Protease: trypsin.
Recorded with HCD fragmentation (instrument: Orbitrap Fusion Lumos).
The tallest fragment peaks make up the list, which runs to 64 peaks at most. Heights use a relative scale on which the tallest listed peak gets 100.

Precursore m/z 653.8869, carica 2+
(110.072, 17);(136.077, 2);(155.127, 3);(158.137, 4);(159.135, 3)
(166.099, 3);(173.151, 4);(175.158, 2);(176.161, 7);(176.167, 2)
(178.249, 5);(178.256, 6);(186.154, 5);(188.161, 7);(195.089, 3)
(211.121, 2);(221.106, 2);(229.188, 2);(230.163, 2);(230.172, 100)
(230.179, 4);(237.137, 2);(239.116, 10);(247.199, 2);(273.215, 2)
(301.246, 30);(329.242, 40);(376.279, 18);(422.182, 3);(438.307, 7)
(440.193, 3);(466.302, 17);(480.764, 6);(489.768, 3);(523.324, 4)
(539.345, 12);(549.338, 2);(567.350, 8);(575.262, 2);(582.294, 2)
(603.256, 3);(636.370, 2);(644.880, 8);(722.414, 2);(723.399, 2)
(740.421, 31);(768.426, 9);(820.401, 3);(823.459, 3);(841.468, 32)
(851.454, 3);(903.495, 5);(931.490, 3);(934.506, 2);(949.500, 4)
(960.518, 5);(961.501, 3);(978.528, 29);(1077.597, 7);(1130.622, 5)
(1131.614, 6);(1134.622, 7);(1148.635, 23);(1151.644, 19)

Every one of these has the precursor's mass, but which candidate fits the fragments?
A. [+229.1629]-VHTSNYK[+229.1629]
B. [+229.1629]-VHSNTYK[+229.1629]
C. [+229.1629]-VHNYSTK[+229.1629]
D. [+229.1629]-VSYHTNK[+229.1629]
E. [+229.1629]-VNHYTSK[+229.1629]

[+229.1629]-VHTSNYK[+229.1629], option A.

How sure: 0.95
Assignments:
230.172 whole tag
329.242 b1
841.468 y5
740.421 y4
301.246 a1
978.528 y6
376.279 y1
110.072 Imm-H
466.302 b2
539.345 y2
239.116 internal HT
768.426 b5
644.880 precursor-H2O(2+)
567.350 b3
438.307 a2
480.764 y6-H2O(2+)
903.495 a6
960.518 y6-H2O
440.193 internal HTSN
931.490 b6
489.768 y6(2+)
823.459 y5-H2O
961.501 y6-NH3
549.338 b3-H2O
636.370 b4-H2O
211.121 internal HT-CO
221.106 internal HT-H2O
136.077 Imm-Y
722.414 y4-H2O
723.399 y4-NH3